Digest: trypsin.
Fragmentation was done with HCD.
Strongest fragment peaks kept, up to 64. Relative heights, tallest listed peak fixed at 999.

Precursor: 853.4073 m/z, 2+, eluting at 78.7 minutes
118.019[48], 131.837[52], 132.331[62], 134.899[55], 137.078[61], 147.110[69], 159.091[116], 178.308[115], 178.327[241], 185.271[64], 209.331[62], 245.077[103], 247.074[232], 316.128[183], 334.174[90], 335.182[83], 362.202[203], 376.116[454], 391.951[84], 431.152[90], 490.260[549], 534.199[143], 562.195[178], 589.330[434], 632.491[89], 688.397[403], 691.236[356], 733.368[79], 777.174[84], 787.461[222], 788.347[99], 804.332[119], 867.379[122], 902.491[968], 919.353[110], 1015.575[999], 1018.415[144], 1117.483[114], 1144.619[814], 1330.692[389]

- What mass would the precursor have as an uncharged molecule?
  From (m/z − 1.00728) × 2 we get 1704.800 Da.

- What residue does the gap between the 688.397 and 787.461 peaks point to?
  The difference is 99.064, which corresponds to valine (V), residue mass 99.068.

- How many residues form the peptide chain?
  The peptide has 15 residues.

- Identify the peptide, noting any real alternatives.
  MDEWEIDVVVGASQK
P(correct): 0.99

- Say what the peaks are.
  y1: 147.110
immonium W: 159.091
internal DE: 245.077
b2: 247.074
internal EW: 316.128
y3: 362.202
b3: 376.116
internal DEW: 431.152
y5: 490.260
a4: 534.199
b4: 562.195
y6: 589.330
y7: 688.397
b5: 691.236
y8: 787.461
y9: 902.491
b7: 919.353
y10: 1015.575
b8: 1018.415
b9: 1117.483
y11: 1144.619
y12: 1330.692

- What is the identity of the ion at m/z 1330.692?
  m/z 1330.692, ion y12, the last 12 residues (WEIDVVVGASQK), charge 1+.